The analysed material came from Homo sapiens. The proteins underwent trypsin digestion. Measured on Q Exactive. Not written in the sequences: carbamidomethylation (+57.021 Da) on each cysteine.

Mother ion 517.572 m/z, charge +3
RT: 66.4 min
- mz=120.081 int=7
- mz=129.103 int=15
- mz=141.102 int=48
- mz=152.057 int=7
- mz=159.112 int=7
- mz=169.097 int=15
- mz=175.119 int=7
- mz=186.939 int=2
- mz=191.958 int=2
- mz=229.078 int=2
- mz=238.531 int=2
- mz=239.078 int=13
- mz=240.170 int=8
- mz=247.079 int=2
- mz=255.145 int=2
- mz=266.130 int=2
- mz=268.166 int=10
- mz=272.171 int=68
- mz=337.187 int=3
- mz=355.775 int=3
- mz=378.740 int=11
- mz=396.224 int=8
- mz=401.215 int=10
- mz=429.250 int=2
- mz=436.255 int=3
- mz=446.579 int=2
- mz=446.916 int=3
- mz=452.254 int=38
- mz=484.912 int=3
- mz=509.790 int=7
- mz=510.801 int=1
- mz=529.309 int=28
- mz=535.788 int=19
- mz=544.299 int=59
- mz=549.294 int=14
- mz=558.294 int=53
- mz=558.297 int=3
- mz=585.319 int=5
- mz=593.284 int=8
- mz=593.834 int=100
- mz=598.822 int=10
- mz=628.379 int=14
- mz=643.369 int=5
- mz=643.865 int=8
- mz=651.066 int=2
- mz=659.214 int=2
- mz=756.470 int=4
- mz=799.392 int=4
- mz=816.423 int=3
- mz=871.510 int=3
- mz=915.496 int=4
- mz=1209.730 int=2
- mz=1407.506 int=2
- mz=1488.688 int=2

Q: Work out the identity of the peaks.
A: 175.119: y(1) +R; 272.171: y(2) +P; 401.215: y(3) +E; 529.309: y(4) +K; 628.379: y(5) +V; 756.470: y(6) +K; 378.740: y(6)^2+; 871.510: y(7) +D; 436.255: y(7)^2+; 509.790: y(8)^2+ +F; 593.284: y(9)^2+ +S(+79.97); 255.145: y(2)-NH3; 544.299: y(9)-H3PO4^2+; 593.834: y(10)-H3PO4^2+; 643.369: y(11)-H3PO4^2+; 169.097: b(2)-H3PO4; 268.166: b(3)-H3PO4; 239.078: a(2); 484.912: parent-H3PO4^3+; 120.081: imm. F

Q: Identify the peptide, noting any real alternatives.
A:
  S(+79.97)VVS(+79.97)FDKVKEPR [99%]

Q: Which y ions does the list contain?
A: y1, y2, y3, y4, y5, y6, y7, y8 and y9.